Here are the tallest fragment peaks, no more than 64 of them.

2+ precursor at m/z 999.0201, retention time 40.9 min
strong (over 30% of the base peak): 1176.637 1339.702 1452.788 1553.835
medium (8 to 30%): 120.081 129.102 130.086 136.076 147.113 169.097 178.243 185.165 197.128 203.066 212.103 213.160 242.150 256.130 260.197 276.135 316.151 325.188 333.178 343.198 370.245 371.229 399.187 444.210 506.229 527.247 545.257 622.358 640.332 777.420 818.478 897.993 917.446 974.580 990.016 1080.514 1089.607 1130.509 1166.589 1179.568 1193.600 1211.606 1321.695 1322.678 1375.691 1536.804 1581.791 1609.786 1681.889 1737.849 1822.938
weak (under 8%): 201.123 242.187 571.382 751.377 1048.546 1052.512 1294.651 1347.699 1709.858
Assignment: SDLQTIYSDRPVSFQLK (prob. 99%)
Modifications: none | Molecular formula: C89H141N23O29 | Matched intensity: 78% | Bonds covered: 13 of 16 | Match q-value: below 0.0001 | Precursor neutral mass: 1996.026 Da
Explained peaks:
y11: 1339.702
y13: 1553.835
y12: 1452.788
y10: 1176.637
b5-H2O: 527.247
internal LQ: 242.150
y2: 260.197
y1-H2O: 129.102
y8: 974.580
y1: 147.113
b5: 545.257
b3: 316.151
a14: 1581.791
b15: 1737.849
internal LQT-H2O: 325.188
b2: 203.066
immonium F: 120.081
b10: 1179.568
y11-NH3: 1322.678
y15^2+: 897.993
y7: 818.478
y1-NH3: 130.086
y9: 1089.607
immonium Y: 136.076
y3-NH3: 371.229
b14: 1609.786
b4: 444.210
y5: 622.358
b6-H2O: 640.332
internal LQT: 343.198
y13-NH3: 1536.804
y14: 1681.889
y3-H2O: 370.245
p-H2O^2+: 990.016
y13^2+: 777.420
y11-H2O: 1321.695
b12: 1375.691
internal PV: 197.128
internal FQ: 276.135
a15: 1709.858
y2-H2O: 242.187
a12: 1347.699

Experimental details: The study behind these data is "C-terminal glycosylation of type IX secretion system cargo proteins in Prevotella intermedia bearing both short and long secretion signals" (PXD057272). Material from Prevotella intermedia ATCC 25611 = DSM 20706 was analysed. Recorded for this sample: strain: ATCC 25611; medium: brain-heart infusion and tryptic soy broth with hemin, vitamin K and cysteine; time: 24 h growth. Protease: trypsin. Note that the instrument was Orbitrap Fusion Lumos.